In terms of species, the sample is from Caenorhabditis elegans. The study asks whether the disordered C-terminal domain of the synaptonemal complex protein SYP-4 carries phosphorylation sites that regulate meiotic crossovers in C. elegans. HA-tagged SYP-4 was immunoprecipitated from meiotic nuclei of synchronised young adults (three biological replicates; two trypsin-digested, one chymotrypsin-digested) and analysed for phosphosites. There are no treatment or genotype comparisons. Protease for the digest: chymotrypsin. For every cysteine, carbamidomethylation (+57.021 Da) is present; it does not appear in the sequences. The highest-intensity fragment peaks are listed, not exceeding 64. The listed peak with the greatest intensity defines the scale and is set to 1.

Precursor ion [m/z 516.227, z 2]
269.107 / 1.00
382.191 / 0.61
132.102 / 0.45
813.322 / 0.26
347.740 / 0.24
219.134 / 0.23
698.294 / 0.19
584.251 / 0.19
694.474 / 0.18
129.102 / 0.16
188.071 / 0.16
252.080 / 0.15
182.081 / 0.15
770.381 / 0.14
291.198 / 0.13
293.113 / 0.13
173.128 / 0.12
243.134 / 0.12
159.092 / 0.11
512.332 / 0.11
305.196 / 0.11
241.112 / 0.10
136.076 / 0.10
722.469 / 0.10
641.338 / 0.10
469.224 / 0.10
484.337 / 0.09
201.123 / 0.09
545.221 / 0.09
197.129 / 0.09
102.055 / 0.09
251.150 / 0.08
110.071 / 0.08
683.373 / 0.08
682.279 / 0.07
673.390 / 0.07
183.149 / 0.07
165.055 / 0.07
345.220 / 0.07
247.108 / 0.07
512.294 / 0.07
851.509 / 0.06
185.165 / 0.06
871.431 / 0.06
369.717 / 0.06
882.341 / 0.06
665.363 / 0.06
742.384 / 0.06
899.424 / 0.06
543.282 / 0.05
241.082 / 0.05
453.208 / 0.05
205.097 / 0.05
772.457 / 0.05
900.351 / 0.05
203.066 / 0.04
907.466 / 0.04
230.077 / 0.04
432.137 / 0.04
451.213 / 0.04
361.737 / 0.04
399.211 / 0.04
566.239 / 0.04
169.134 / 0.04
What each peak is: {"132.10": "y(1)", "219.13": "y(2)", "269.11": "b(2)", "382.19": "b(3)", "469.22": "b(4)", "584.25": "b(5)", "698.29": "b(6)", "813.32": "b(7)", "900.35": "b(8)", "201.12": "y(2)-H2O", "545.22": "y(5)-H2O", "451.21": "b(4)-H2O", "566.24": "b(5)-H2O", "882.34": "b(8)-H2O", "241.11": "a(2)", "203.07": "int. SD", "230.08": "int. DN", "251.15": "int. HI", "432.14": "int. SDND", "453.21": "int. HISD", "110.07": "immonium H"}
Leading candidate: MHISDNDSL - almost certain
Modifications: none | Formula: C41H66N12O17S | Intensity explained: 50% | Backbone bonds with an ion: 7 of 8 | Measured neutral mass: 1030.439 Da